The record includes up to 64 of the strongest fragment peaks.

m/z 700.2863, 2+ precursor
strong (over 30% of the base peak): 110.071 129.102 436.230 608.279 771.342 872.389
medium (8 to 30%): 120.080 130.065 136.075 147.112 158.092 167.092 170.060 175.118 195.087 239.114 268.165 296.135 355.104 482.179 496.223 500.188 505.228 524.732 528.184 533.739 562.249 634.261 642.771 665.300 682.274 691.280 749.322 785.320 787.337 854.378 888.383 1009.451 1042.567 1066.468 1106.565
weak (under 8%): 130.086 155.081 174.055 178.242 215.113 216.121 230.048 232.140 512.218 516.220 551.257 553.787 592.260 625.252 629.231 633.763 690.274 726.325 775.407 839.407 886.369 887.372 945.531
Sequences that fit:
1) DW(diox)GHTYGDGFGR | 0.90
Elemental formula: C61H78N18O21 | Monoisotopic mass: 1398.5589 Da | Precursor mass error: -0.6 ppm | Observed mass: 1398.558 Da | Residues whose order the peaks leave open: G9-F10
Peak identities:
Imm-H 110.071
Imm-F 120.080
Imm-Y 136.075
y1-NH3 158.092
internal-GH-CO 167.092
y1 175.118
internal-GH 195.087
y2-NH3 215.113
y2 232.140
internal-HT 239.114
internal-GHT 296.135
y4 436.230
y9-H2O(2+) 496.223
a4 500.188
y9(2+) 505.228
y10-H2O(2+) 524.732
b4 528.184
y10(2+) 533.739
y5 551.257
y6 608.279
b5 629.231
y11-H2O(2+) 633.763
y11-NH3(2+) 634.261
y11(2+) 642.771
parent-H2O(2+) 691.280
y7 771.342
y8-H2O 854.378
y8 872.389
y9 1009.451
y10 1066.468

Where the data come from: Biological source: Prevotella intermedia ATCC 25611 = DSM 20706. The sample: strain: ATCC 25611; medium: brain-heart infusion and tryptic soy broth with hemin, vitamin K and cysteine; time: 24 h growth. Digestion was done with trypsin. The instrument in this experiment was Orbitrap Fusion Lumos.